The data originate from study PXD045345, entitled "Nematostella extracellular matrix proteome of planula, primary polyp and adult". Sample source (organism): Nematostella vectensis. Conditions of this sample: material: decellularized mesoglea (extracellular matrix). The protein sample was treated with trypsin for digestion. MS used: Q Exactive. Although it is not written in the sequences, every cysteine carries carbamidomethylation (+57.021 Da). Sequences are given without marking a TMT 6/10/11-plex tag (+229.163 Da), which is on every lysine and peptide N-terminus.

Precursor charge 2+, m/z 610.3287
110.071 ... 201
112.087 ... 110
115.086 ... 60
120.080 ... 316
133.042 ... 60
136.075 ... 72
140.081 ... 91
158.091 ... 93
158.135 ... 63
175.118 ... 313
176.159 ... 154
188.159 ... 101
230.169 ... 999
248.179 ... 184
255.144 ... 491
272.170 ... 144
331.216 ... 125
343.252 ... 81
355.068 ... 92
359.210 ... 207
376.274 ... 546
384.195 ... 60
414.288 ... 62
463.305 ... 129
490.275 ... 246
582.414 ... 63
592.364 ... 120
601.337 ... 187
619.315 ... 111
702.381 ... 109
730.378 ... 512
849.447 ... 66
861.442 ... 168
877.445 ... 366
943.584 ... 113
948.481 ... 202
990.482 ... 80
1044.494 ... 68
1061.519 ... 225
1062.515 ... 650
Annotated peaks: {"175.118": "y1+", "272.170": "y2+", "490.275": "y4+", "619.315": "y5+", "861.442": "y7+", "359.210": "b1+", "601.337": "b3+", "730.378": "b4+", "877.445": "b5+", "948.481": "b6+", "158.091": "y1-NH3+", "255.144": "y2-NH3+", "331.216": "a1+", "702.381": "a4+", "849.447": "a5+", "112.087": "Imm-R-NH3", "120.080": "Imm-F", "230.169": "whole tag"}
Best candidate: EIEEFAPR, probability 99%
Mass error: -1.6 ppm
Bonds covered: 6 of 7
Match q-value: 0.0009
Protein's organism: Nematostella vectensis
Order taken from the database: I2-E3